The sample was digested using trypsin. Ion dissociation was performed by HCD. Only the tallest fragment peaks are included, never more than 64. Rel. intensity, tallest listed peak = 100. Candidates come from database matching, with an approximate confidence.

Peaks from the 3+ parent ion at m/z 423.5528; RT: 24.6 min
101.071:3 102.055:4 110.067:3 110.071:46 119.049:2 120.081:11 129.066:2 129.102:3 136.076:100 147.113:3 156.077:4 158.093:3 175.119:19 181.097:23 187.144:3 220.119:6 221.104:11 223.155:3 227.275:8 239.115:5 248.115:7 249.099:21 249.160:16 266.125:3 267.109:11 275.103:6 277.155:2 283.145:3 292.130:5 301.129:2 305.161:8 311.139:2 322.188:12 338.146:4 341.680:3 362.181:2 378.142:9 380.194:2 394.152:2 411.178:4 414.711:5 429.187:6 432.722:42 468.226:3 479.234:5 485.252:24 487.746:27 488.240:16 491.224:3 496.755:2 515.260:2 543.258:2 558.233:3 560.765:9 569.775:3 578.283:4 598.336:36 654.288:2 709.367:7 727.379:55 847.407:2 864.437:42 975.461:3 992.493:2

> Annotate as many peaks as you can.
y1 (175.119), y2 (322.188), y3 (485.252), y4 (598.336), y5 (727.379), y6 (864.437), y6 2+ (432.722), y7 (992.493), y7 2+ (496.755), y8 2+ (578.283), b2 (277.155), y1-NH3 (158.093), y2-NH3 (305.161), y3-NH3 (468.226), y5-H2O (709.367), y6-NH3 (847.407), y7-NH3 (975.461), y7-H2O 2+ (487.746), y7-NH3 2+ (488.240), y8-NH3 2+ (569.775), b5-NH3 (654.288), a2 (249.160), int(HE-CO) (239.115), int(HE-H2O) (249.099), int(QH) (266.125), int(HE) (267.109), int(YF-CO) (283.145), int(YQ) (292.130), int(YF) (311.139), int(HEL-H2O) (362.181), int(HEL) (380.194), int(YQH) (429.187), int(HELY) (543.258), int(YQHE) (558.233), Imm-Q (101.071), Imm-E (102.055), Imm-H (110.071), Imm-F (120.081), Imm-Y (136.076)

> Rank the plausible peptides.
- LYQHELYFR 99%

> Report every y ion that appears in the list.
y1, y2, y3, y4, y5, y6, y7 and y8.

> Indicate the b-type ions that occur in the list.
b2.